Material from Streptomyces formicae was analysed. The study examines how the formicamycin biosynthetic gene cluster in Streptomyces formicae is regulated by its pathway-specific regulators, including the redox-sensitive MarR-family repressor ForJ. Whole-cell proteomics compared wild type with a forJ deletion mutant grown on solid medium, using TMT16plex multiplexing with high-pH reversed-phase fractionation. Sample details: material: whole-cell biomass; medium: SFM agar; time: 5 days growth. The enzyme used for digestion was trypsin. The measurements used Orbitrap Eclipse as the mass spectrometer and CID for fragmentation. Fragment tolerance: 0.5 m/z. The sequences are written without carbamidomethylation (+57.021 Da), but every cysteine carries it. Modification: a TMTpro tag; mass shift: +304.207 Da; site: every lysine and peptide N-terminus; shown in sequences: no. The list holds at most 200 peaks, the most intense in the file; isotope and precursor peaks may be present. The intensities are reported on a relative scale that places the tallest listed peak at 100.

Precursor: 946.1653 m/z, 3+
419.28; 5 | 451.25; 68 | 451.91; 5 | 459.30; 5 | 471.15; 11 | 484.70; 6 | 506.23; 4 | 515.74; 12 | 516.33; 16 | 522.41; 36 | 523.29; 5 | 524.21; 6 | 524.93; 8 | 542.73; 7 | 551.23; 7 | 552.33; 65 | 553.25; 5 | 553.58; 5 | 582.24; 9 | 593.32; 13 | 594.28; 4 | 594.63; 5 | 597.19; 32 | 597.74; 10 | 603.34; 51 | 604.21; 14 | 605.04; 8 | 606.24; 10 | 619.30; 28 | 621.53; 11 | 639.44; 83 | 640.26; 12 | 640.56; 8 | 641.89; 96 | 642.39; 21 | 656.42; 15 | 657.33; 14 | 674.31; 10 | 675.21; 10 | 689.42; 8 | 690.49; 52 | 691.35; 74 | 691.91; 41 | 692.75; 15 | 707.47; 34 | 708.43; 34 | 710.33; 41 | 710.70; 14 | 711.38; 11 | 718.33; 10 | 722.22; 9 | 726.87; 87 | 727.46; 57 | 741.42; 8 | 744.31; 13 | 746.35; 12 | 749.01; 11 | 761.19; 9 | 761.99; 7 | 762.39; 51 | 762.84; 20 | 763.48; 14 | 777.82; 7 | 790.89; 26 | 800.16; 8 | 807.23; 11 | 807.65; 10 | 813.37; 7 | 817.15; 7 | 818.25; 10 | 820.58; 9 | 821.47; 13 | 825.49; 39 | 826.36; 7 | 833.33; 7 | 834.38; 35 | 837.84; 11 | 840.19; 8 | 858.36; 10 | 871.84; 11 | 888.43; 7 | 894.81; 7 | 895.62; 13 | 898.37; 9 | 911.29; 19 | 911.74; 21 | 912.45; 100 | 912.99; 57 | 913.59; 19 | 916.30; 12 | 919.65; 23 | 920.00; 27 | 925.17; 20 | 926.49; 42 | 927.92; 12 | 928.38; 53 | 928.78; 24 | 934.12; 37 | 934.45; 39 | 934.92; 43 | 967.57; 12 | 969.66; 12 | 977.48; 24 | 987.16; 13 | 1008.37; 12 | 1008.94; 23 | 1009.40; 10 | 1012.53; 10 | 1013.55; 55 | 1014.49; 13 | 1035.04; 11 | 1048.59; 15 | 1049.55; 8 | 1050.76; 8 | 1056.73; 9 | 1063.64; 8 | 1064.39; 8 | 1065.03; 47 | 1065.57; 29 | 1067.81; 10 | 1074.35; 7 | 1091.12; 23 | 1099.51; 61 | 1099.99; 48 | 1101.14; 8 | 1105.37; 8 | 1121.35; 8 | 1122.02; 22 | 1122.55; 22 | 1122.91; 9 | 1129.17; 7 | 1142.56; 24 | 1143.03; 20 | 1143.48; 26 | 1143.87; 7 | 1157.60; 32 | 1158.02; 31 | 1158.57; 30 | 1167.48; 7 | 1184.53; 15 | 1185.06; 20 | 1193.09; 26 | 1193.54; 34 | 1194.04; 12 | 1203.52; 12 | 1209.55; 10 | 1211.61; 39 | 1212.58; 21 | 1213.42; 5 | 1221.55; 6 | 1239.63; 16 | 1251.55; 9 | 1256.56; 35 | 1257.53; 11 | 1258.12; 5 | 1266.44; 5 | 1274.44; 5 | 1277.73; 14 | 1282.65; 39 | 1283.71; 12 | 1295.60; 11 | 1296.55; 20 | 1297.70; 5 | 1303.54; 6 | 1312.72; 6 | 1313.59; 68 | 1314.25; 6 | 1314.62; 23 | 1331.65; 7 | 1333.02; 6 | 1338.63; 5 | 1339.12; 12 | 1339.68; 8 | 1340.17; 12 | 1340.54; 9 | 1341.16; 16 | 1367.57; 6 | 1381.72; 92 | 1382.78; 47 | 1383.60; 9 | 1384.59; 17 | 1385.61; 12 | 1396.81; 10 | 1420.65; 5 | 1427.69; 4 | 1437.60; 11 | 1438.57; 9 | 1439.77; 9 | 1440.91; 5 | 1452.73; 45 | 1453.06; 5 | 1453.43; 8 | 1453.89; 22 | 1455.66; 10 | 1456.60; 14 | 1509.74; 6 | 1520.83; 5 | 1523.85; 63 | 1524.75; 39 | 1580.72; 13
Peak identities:
mz,ion
419.28,b(1)
451.25,y(1)
506.23,b(2)
552.33,y(2)
553.25,y(2) iso1
619.30,b(3)
639.44,y(3)
640.26,y(3) iso1
690.49,b(4)
691.35,b(11)++
710.33,y(4)
726.87,b(12)++
762.39,b(13)++
777.82,y(13)++
790.89,b(14)++
813.37,y(14)++
825.49,y(5)
826.36,y(5) iso1
834.38,b(6)
912.45,b(16)++
926.49,y(6)
1013.55,y(7)
1014.49,y(7) iso1
1048.59,b(8)
1049.55,b(8) iso1
1099.51,b(20)++
1142.56,y(8)
1143.03,b(21)++
1193.54,b(22)++
1209.55,y(22)++
1211.61,b(9)
1212.58,b(9) iso1
1256.56,y(9)
1257.53,y(9) iso1
1282.65,b(10)
1283.71,b(10) iso1
1295.60,y(10)-H2O
1296.55,y(10)-NH3
1297.70,y(10)-NH3 iso1
1313.59,y(10)
1381.72,b(11)
1382.78,b(11) iso1
1384.59,y(11)
1385.61,y(11) iso1
1452.73,b(12)
1455.66,y(12)
1523.85,b(13)
1524.75,b(13) iso1
Candidate peptides:
1. NSIASGITYAVAAGNESTDASTK [firm, 99%]
Molecular formula: C108[13C]14H200N28[15N]4O44 | Precursor error: -0.2 ppm | Bond coverage: 20 of 22 | From protein: Alkaline serine exoprotease A (KY5_5185, A0A291QFG7) | Observed mass: 2835.474 Da | Residues whose order the peaks leave open: S5-G6, I7-T8